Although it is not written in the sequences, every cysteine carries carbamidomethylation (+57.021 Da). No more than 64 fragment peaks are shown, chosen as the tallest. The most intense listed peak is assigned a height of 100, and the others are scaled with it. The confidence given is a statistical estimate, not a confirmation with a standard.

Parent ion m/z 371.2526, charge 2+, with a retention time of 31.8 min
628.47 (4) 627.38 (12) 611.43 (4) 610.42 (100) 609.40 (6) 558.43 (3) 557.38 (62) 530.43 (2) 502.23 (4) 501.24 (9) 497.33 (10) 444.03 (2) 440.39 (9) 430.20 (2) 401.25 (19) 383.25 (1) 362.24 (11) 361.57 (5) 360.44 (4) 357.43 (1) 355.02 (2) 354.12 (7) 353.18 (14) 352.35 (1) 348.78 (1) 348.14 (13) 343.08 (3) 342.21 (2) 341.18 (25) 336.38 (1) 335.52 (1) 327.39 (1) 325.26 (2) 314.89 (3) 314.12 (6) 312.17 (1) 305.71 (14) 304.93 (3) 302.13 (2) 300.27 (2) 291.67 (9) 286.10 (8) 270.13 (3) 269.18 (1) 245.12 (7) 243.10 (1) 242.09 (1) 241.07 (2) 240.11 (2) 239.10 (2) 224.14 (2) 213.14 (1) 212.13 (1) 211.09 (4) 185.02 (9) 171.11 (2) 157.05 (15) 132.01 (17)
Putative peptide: AIRVGLL
ID confidence: confident
Modified residues: none
Monoisotopic mass: 740.4909 Da
Backbone bonds with an ion: 5 of 6
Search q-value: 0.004
Termini: one end was not made by the enzyme
Assignments:
y_1	132.01
a_2	157.05
b_2	185.02
y_2	245.12
y_3	302.13
b_6^2	305.71
b_3	341.18
prec-18^2	362.24
y_4	401.25
b_4	440.39
b_5	497.33
y_5	557.38
y_5+i	558.43
b_6	610.42
b_6+i	611.43

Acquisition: The sample was taken from Bacillus subtilis subsp. subtilis str. 168. Conditions of this sample: strain: 168 trp+; material: cells (intracellular proteins); extract: Lys-C digest; method: LTQ Orbitrap Elite, CID. MS/MS fragmentation: CID. Fragment tolerance: 0.5 m/z.